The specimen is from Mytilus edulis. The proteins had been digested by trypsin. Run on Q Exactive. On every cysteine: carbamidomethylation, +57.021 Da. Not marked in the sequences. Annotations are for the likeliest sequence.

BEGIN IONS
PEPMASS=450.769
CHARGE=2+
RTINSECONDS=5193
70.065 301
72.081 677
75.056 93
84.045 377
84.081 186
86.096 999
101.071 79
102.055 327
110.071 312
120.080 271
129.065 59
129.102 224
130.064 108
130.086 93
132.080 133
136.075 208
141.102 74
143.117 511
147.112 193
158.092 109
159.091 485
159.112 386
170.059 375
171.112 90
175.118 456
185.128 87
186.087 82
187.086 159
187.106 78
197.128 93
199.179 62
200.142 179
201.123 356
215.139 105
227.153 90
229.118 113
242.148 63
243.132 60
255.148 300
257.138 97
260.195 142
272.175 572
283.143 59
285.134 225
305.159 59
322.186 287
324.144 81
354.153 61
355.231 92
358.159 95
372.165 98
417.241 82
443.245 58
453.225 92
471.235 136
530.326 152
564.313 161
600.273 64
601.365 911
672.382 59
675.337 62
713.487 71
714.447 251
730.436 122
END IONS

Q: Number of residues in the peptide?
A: A total of 7 residues.

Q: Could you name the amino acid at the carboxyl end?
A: Arginine (R).

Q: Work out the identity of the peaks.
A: 175.118 -> y1, 417.241 -> y3, 530.326 -> y4, 601.365 -> y5, 714.447 -> y6, 158.092 -> y1-17, 272.175 -> a2, 84.045 -> E-18 immonium, 86.096 -> L/I immonium, 102.055 -> E immonium, 159.091 -> W immonium

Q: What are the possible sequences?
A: WIALIER
Match probability: 99%

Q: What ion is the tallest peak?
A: m/z 86.096 is identified as L/I immonium, representing the immonium ion of leucine or isoleucine.

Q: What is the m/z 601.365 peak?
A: m/z 601.365 represents y5, namely the last 5 residues (ALIER), charge 1+.

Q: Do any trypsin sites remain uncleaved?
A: Missed sites: 0.